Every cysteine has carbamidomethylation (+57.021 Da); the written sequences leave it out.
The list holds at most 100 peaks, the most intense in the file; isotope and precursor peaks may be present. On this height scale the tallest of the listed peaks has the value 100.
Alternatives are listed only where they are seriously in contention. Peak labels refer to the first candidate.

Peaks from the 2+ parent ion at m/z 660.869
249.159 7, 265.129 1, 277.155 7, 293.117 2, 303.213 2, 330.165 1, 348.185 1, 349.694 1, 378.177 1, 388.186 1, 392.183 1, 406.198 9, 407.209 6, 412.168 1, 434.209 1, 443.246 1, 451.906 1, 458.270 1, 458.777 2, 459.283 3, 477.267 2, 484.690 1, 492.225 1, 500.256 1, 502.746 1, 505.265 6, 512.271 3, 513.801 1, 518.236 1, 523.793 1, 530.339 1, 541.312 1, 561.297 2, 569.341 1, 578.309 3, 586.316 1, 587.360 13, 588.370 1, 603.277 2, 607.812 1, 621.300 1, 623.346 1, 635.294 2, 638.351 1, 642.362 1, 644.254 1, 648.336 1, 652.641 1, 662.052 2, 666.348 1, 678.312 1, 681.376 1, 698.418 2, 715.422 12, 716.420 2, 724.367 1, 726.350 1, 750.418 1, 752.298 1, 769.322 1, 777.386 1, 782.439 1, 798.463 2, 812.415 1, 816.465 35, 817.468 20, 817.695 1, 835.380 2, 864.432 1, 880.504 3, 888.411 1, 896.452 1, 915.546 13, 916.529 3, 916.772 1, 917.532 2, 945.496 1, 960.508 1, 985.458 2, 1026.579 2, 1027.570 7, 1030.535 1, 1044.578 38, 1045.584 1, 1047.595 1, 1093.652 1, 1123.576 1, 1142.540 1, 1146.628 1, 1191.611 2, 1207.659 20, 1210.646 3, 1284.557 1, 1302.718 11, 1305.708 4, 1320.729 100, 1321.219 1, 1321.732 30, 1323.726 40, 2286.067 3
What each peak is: {"249.159": "a2", "277.155": "b2", "303.213": "y2", "330.165": "EVT internal", "349.694": "y6-NH3²⁺", "388.186": "b3-H2O", "392.183": "YEV internal", "406.198": "b3", "458.270": "y8²⁺", "477.267": "a4", "505.265": "b4", "530.339": "y4", "587.360": "y5", "715.422": "y6", "716.420": "y6 isotope", "798.463": "y7-H2O", "816.465": "y7", "817.468": "y7 isotope", "888.411": "b8-NH3", "915.546": "y8", "1026.579": "y9-H2O", "1027.570": "y9-NH3", "1044.578": "y9", "1045.584": "y9 isotope", "1146.628": "b10", "1207.659": "y10", "1320.729": "prec", "1321.732": "prec isotope"}
Suggested sequence: LYEVTQGNIKR
Conf.: 0.99
Modified residues: none; Elemental formula: C58H97N17O18; Calculated monoisotopic mass: 1319.7197 Da; Precursor neutral mass: 1319.723 Da; Stretches of unproven order: N8-I9

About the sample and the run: Sample species: Flavobacterium johnsoniae. The protein sample was treated with trypsin for digestion. Instrument = timsTOF Pro.